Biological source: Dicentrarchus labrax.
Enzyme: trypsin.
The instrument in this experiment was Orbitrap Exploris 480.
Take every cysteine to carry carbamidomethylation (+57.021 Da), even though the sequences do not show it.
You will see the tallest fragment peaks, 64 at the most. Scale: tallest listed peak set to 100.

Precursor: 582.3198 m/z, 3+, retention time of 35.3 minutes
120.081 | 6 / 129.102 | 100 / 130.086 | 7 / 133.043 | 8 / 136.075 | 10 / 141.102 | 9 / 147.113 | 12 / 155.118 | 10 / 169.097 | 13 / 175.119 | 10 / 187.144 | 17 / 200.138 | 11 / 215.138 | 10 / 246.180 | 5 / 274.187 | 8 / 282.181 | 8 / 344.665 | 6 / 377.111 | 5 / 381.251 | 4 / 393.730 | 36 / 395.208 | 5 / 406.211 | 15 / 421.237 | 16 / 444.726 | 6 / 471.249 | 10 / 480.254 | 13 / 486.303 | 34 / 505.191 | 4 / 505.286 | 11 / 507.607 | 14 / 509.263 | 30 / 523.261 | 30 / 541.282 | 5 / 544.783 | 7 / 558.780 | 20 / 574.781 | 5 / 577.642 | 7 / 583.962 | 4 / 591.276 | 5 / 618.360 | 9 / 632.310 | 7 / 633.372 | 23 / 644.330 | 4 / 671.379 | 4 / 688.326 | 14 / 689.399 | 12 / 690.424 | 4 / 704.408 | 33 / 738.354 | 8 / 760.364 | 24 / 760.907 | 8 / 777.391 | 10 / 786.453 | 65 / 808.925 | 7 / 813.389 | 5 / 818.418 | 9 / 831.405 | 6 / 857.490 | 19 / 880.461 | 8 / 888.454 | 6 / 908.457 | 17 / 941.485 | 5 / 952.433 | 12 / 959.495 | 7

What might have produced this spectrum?
#1 KCTDLAAKAPAIVCVK (confidence 0.99)

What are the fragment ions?
129.102 [y1-H2O+] | 130.086 [y1-NH3+] | 133.043 [imm. C(cam)] | 147.113 [y1+] | 246.180 [y2+] | 282.181 [int. PAI] | 377.111 [int. CTD] | 381.251 [int. PAIV] | 393.730 [y7++] | 406.211 [y3+] | 471.249 [b9-H2O++] | 480.254 [b9++] | 505.286 [y4+] | 541.282 [int. PAIVC] | 618.360 [y5+] | 689.399 [y6+] | 760.364 [b7+] | 786.453 [y7+] | 808.925 [y15++] | 857.490 [y8+] | 888.454 [b8+] | 941.485 [b9-H2O+] | 959.495 [b9+]

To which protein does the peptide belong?
Serotransferrin (A0A8C4EL87), residues 87 to 102 (not unique: other genes encoding it, 4).

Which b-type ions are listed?
b7, b8 and b9.

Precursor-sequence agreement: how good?
A theoretical m/z of 582.3198 puts the error at 0.0 ppm.